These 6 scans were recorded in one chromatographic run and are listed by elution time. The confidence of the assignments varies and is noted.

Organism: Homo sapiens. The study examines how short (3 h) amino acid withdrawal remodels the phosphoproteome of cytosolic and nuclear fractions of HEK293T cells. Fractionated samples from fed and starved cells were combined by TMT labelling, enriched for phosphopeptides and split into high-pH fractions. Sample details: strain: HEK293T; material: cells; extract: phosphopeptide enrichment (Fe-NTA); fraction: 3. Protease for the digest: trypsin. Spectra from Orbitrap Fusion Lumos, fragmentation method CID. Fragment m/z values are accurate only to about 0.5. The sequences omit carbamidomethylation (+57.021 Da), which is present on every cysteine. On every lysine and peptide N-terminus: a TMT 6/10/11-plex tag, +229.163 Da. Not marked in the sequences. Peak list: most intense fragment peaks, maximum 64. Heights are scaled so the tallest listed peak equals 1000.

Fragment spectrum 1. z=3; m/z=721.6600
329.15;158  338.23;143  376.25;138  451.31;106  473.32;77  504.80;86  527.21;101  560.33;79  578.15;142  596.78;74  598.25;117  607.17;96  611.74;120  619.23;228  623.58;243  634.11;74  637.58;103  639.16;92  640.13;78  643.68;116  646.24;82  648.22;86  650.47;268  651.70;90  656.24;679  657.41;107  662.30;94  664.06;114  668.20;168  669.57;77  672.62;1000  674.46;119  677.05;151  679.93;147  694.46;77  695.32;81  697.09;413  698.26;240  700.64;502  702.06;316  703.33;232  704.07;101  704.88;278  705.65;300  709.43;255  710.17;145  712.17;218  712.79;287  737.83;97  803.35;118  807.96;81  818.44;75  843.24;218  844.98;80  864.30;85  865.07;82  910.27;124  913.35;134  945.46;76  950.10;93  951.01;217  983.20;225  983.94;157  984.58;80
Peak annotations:
- y_2, 338.23
- y_3, 451.31
- b_3, 527.21
- y_10^2+, 578.15
- b_9^2+, 596.78
- b_4, 598.25
- b_10-H3PO4^2+, 611.74
- y_5, 619.23
- b_14-H3PO4^2+, 807.96
- y_7, 843.24
- b_15-H3PO4^2+, 864.30
- b_15^2+, 913.35
Possible peptides:
* SPLAQDS[Phospho]PSQGS[Phospho]PALYR: very likely
* S[Phospho]PLAQDSPSQGS[Phospho]PALYR: long shot
Mods: phosphorylation on S7 and phosphorylation on S12
Mass error: -3.1 ppm
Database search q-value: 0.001

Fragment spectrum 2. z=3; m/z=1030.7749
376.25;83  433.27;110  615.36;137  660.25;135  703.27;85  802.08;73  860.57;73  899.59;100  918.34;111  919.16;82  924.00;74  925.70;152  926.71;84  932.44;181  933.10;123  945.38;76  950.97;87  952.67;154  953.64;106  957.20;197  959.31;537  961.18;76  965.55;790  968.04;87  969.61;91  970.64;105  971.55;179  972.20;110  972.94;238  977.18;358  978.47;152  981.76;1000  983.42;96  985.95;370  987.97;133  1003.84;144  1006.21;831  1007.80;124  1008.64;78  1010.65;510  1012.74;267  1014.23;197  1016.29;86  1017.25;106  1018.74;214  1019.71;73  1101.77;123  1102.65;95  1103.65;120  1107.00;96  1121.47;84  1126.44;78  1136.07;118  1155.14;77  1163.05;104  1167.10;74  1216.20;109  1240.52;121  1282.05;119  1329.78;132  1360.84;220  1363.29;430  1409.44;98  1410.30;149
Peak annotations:
- y_1, 376.25
- y_2, 433.27
- y_5, 660.25
- b_15-H3PO4^2+, 987.97
- y_9, 1018.74
- y_9 M+1, 1019.71
- b_8, 1126.44
- b_17-H2O^2+, 1136.07
- b_19-H3PO4^2+, 1167.10
- b_19^2+, 1216.20
- b_9, 1240.52
- b_22^2+, 1329.78
Possible peptides:
* ESSTFTDENPS[Phospho]ET[Phospho]EESEAAGGIGK: long shot
* ESSTFTDENPS[Phospho]ETEES[Phospho]EAAGGIGK: long shot
* ESSTFTDENPSET[Phospho]EES[Phospho]EAAGGIGK: long shot

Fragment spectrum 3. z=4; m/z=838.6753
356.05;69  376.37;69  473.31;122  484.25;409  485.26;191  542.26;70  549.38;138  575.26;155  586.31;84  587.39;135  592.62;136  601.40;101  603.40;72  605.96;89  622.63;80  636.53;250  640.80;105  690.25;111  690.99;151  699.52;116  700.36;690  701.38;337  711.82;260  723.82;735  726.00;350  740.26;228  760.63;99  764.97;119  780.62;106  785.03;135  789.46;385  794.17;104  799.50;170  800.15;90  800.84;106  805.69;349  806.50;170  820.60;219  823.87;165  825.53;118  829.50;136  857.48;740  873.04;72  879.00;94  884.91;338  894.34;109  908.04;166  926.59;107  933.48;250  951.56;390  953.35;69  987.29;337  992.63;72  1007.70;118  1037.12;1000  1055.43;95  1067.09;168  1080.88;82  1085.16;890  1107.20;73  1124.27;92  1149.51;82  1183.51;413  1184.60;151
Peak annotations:
- y_1, 376.37
- b_3, 473.31
- b_4, 587.39
- y_12^3+, 605.96
- b_5, 700.36
- b_5 M+1, 701.38
- y_16^3+, 723.82
- b_12^2+, 726.00
- y_3-H2O, 829.50
- y_11^2+, 857.48
- y_20^3+, 884.91
- y_12^2+, 908.04
- b_7, 926.59
- y_13^2+, 951.56
- y_14^2+, 987.29
- b_8, 1055.43
- y_16^2+, 1085.16
- y_17^2+, 1149.51
- b_9, 1183.51
- b_9 M+1, 1184.60
Possible peptides:
* AGDNIPEEQPVASTPTTVS[Phospho]DGENKK: toss-up
* AGDNIPEEQPVASTPTT[Phospho]VSDGENKK: long shot
* AGDNIPEEQPVASTPT[Phospho]TVSDGENKK: long shot
* AGDNIPEEQPVAST[Phospho]PTTVSDGENKK: long shot

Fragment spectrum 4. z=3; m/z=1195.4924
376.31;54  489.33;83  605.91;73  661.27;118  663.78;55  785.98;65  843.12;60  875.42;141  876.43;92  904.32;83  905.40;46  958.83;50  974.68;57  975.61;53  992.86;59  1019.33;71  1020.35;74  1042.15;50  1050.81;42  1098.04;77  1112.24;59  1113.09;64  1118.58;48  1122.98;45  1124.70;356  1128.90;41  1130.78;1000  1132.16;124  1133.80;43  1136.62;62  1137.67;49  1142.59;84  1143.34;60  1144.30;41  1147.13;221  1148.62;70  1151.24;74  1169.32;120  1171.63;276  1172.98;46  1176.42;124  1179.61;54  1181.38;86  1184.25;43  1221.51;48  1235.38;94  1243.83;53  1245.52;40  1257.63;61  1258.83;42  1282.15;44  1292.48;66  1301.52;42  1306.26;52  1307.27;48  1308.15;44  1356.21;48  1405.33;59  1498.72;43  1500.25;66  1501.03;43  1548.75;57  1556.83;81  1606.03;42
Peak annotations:
- y_1, 376.31
- y_2, 489.33
- y_9^2+, 605.91
- y_4, 661.27
- y_6, 875.42
- y_6 M+1, 876.43
- b_6, 904.32
- b_6 M+1, 905.40
- b_7, 1019.33
- b_17^2+, 1130.78
- y_18^2+, 1142.59
- b_8-NH3, 1169.32
- b_9, 1301.52
Possible peptides:
* VTETEDDS[Phospho]DSDS[Phospho]DDDEDDVHVTIGDIK: toss-up
* VTETEDDSDS[Phospho]DS[Phospho]DDDEDDVHVTIGDIK: long shot
* VTETEDDS[Phospho]DS[Phospho]DSDDDEDDVHVTIGDIK: long shot

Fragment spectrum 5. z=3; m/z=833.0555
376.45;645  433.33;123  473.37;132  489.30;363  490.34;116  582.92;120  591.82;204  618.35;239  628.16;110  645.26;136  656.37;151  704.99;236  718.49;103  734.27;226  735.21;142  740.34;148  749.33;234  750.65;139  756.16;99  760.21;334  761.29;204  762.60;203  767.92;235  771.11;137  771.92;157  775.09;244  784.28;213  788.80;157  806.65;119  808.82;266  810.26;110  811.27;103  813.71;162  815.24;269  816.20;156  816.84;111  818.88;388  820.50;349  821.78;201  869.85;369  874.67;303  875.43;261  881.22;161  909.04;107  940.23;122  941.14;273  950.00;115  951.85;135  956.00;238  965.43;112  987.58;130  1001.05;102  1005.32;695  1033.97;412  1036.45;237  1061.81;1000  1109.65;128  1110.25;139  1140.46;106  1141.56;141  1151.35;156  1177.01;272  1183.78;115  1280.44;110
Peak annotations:
- y_1, 376.45
- y_2, 489.30
- y_2 M+1, 490.34
- y_3, 618.35
- y_4, 749.33
- b_11^2+, 775.09
- y_5, 820.50
- b_13^2+, 874.67
- b_15-H3PO4^2+, 956.00
- b_7-H3PO4, 965.43
- b_15^2+, 1005.32
- b_16^2+, 1061.81
Possible peptides:
* SEALS[Phospho]S[Phospho]VLDQEEAMEIK: likely
* S[Phospho]EALS[Phospho]SVLDQEEAMEIK: long shot
* S[Phospho]EALSS[Phospho]VLDQEEAMEIK: long shot

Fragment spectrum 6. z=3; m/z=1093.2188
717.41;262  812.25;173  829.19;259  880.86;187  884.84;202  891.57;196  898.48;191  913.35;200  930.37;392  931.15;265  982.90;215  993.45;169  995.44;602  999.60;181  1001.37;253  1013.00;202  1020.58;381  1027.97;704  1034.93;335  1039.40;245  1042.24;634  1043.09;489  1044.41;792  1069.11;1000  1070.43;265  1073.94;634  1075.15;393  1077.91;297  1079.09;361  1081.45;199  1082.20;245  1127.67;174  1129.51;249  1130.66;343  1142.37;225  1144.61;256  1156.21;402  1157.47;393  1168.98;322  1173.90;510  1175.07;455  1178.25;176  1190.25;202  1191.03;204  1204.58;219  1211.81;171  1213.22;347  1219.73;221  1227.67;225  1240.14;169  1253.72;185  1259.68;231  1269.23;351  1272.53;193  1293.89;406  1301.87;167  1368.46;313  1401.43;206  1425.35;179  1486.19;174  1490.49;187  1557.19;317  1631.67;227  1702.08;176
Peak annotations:
- y_4, 717.41
- b_7-NH3, 913.35
- b_7, 930.37
- y_15^2+, 1013.00
- b_17^2+, 1034.93
- y_7, 1042.24
- y_7 M+1, 1043.09
- y_20-H3PO4^2+, 1204.58
- y_20^2+ or b_10, 1253.72
- b_11, 1368.46
Possible peptides:
* LENSVSAPEPDISEEELS[Phospho]PEVIVEK: long shot
* LENSVSAPEPDIS[Phospho]EEELSPEVIVEK: long shot
* VPSPYVRTPVVES[Phospho]ARPNSTSSREAEPR: long shot